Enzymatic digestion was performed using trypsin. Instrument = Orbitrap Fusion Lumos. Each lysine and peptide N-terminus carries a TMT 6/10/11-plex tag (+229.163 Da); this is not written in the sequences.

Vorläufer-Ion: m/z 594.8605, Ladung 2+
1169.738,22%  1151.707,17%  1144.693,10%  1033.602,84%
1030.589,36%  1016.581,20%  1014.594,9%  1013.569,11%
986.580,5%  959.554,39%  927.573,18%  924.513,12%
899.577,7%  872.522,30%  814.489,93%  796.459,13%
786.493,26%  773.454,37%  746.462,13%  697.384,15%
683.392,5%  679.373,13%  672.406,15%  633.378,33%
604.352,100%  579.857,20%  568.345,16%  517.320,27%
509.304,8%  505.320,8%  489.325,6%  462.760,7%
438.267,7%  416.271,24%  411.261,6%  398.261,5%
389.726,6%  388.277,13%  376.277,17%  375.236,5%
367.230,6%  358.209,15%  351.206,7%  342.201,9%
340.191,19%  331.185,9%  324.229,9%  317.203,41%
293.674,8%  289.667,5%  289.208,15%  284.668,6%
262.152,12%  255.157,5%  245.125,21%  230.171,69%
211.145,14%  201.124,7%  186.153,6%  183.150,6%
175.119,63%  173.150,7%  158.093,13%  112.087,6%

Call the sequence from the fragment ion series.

In neutral form, the 2+ precursor at m/z 594.8605 has a mass of 1187.706 Da.

Start at 19.018 (water plus a proton) and follow the y series from the C-terminus:
y1 175.119: +156.101 = R
y2 262.152: +87.033 = S
y3 375.236: +113.084 = L/I
y? 672.406: +297.170 = unidentified residues
y? 773.454: +101.048 = T
y? 872.522: +99.068 = V
MH+ - last y ion: 316.19 = S with the terminal +229.16

b series | from N-terminus | start H+ (1.007):
b1 317.203: +316.196 = S with the terminal +229.16
b2 416.271: +99.068 = V
b3 517.320: +101.049 = T
b4 604.352: +87.032 = S
b6 814.489: +210.137 = a gap that could be L/I + P
b7 927.573: +113.084 = L/I
Last b ion to MH+ minus water: 243.13 = a gap that could be R + S

Result: SVTS<210.137>LSR, incomplete where a mass is shown. Mass does not tell L from I, so L stands for either.

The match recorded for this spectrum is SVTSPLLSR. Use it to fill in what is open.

210.137 = PL (calculated 210.137)
Whole peptide: calculated 1187.708 Da, measured 1187.706.

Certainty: near certain, 99%
Peak annotations: 604.352 b4 | 814.489 b6 | 230.171 whole tag | 175.119 y1 | 317.203 b1 | 773.454 y7 | 872.522 y8 | 517.320 b3 | 786.493 a6 | 416.271 b2 | 245.125 y2-NH3 | 927.573 b7 | 568.345 y5-NH3 | 289.208 a1 | 358.209 y3-NH3 | 672.406 y6 | 211.145 internal PL | 158.093 y1-NH3 | 388.277 a2 | 262.152 y2 | 324.229 internal PLL | 899.577 a7 | 201.124 internal VT | 112.087 immonium R-NH3 | 183.150 internal PL-CO | 411.261 internal SPLL | 489.325 a3 | 398.261 b2-H2O | 683.392 b5-H2O | 375.236 y3